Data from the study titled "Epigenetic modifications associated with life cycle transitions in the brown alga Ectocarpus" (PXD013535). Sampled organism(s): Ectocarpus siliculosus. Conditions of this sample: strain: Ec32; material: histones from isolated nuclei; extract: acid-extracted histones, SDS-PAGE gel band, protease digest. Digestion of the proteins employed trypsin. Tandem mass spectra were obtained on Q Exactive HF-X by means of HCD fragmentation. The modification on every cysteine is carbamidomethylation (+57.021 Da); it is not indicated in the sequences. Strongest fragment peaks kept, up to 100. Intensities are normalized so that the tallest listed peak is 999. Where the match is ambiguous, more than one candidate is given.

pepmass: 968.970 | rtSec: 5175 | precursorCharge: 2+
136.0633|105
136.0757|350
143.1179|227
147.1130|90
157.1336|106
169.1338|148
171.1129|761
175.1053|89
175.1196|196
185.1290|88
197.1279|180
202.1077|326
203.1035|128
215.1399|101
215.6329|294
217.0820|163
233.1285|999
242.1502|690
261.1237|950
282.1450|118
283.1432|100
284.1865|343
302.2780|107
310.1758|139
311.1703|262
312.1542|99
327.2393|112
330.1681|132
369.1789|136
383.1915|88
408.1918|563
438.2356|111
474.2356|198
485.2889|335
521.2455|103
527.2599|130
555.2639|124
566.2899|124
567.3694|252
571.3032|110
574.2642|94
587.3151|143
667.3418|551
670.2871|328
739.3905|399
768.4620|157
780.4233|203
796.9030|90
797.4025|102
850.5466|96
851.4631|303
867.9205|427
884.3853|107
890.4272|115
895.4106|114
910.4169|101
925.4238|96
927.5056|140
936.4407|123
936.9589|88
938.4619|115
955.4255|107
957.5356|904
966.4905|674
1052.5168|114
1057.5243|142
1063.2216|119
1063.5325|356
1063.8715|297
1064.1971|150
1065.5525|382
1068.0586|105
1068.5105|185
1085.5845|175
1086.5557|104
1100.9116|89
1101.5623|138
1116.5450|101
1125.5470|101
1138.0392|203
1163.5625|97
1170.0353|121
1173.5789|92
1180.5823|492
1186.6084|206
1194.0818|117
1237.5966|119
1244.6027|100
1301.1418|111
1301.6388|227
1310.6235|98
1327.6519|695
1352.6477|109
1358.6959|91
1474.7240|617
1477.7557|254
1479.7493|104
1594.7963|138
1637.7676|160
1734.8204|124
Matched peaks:
  136.08 Y immonium
  147.11 y1
  175.11 a2
  203.10 b2
  282.15 b3-H2O
  310.18 y2
  408.19 internal PYF
  438.24 y3
  555.26 internal PYFF
  566.29 y4
  667.34 y5
  670.29 internal PYFFD
  780.42 y6
  851.46 y7
  867.92 y14 2+
  966.49 y8
  1065.55 y9
  1163.56 y10-NH3
  1180.58 y10
  1310.62 y11-NH3
  1327.65 y11
  1474.72 y12
  1637.77 y13
  1734.82 y14
Putative peptide: TTPYFFDVDAITQQYK - near certain
Intensity explained: 32%; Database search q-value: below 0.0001; Protein: Cellulose synthase (UDP-forming), family GT2 (Esi_0231_0020, D7FSC4); Protein positions: 428-443; Organism: Ectocarpus siliculosus; Precursor neutral mass: 1935.925 Da; Stretches of unproven order: none